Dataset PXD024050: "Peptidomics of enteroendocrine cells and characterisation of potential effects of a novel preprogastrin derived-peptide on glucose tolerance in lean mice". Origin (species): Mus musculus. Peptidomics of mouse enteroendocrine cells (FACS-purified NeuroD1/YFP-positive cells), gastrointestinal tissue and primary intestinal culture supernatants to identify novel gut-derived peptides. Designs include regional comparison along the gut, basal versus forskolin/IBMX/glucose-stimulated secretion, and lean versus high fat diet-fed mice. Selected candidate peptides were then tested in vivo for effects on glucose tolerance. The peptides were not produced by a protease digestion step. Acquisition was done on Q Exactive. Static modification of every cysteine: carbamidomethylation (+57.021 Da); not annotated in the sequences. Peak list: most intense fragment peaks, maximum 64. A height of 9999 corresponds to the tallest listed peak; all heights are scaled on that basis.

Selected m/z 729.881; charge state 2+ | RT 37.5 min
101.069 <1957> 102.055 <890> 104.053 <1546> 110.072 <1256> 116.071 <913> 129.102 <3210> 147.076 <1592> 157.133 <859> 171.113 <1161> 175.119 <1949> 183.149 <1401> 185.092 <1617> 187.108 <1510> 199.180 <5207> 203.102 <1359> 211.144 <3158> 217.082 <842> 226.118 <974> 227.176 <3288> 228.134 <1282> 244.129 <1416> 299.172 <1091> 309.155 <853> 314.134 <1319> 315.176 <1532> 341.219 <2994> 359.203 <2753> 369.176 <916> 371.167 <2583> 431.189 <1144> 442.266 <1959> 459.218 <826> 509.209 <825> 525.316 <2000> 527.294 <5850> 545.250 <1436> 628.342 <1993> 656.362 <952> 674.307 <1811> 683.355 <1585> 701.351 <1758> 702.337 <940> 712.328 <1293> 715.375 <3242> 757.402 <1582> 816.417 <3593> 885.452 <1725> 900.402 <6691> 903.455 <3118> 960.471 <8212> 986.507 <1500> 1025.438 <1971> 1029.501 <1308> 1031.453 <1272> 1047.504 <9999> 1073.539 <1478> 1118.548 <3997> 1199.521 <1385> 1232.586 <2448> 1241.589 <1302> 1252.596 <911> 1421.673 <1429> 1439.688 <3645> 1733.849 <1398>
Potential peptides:
- LLNASGSTSTPAPSR | almost certain, 99%
Elemental formula: C60H103N19O23 | Theoretical neutral mass: 1457.7474 Da | Intensity explained: 47% | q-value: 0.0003 | Protein's organism: Mus musculus | Order taken from the database: P11-A12, P13-S14
Marked peaks:
* 175.119 = y1
* 185.092 = int. PS
* 199.180 = a2
* 227.176 = b2
* 228.134 = int. LN
* 299.172 = int. LNA
* 341.219 = b3
* 359.203 = y3
* 527.294 = y5
* 628.342 = y6
* 715.375 = y7
* 816.417 = y8
* 885.452 = y9-H2O
* 903.455 = y9
* 960.471 = y10
* 1047.504 = y11
* 1118.548 = y12
* 1232.586 = y13